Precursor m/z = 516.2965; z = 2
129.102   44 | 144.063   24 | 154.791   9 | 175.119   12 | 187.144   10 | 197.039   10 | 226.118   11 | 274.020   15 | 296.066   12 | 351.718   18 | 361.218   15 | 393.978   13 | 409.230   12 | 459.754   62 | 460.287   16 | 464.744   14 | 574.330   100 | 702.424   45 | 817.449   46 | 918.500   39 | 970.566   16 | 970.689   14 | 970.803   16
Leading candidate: LTDKNVSVR
Assignment confidence: 99%
Mass error: +1.3 ppm; Organism: Spironucleus salmonicida; Precursor neutral mass: 1030.578 Da; Residues whose order the peaks leave open: S7-V8
Assignments:
129.102   44 = ? | 144.063   24 = ? | 154.791   9 = ? | 175.119   12 = y1 | 187.144   10 = a2 | 197.039   10 = ? | 226.118   11 = ? | 274.020   15 = ? | 296.066   12 = ? | 351.718   18 = y6²⁺ | 361.218   15 = y3 | 393.978   13 = ? | 409.230   12 = y7²⁺ | 459.754   62 = y8²⁺ | 460.287   16 = y4 | 464.744   14 = ? | 574.330   100 = y5 | 702.424   45 = y6 | 817.449   46 = y7 | 918.500   39 = y8 | 970.566   16 = ? | 970.689   14 = ? | 970.803   16 = ?

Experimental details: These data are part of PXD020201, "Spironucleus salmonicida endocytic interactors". Sample organism: Spironucleus salmonicida. Sample details: extract: native anti-HA co-immunoprecipitation eluate. Digestion enzyme: trypsin. MS used: Orbitrap Fusion Lumos.